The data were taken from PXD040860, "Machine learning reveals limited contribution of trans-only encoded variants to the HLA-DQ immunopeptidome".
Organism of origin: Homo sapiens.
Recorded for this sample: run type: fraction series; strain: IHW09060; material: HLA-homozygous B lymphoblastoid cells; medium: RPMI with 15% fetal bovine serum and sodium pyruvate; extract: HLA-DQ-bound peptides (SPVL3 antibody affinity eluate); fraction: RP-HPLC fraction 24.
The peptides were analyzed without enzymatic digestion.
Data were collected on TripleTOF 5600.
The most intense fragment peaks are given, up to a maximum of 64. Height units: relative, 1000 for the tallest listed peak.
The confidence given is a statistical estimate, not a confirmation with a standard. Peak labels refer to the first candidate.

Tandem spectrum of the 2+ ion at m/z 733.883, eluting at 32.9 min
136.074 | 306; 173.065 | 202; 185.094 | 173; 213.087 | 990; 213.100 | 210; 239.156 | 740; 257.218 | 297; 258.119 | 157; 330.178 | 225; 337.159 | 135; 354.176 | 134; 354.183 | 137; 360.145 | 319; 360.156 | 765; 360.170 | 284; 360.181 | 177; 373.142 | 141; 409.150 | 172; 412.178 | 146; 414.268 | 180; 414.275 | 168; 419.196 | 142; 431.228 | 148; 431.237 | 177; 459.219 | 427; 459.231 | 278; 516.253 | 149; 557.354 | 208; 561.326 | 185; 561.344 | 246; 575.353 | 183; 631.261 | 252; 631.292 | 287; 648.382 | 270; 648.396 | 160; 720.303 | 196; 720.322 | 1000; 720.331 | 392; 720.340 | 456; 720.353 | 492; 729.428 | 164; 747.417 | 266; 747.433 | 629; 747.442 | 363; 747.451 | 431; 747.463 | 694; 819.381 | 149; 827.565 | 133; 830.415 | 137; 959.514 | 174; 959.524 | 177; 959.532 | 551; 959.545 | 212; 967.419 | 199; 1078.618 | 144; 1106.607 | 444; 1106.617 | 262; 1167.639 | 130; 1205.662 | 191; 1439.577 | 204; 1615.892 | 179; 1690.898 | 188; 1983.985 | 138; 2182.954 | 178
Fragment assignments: 720.322 -> y7 | 1106.607 -> b10 | 747.442 -> b7 | 648.382 -> b6 | 561.344 -> b5 | 1205.662 -> b11 | 414.268 -> b4 | 959.524 -> b9 | 729.428 -> b7-H2O | 819.381 -> y8
First choice: TAKLFSVPDFVGDA [0.99]
Modified residues: none
Share of listed intensity explained: 18%
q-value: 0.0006
Organism: Homo sapiens
Residues the ladder does not order: T1-L4, P8-D9, G12-A14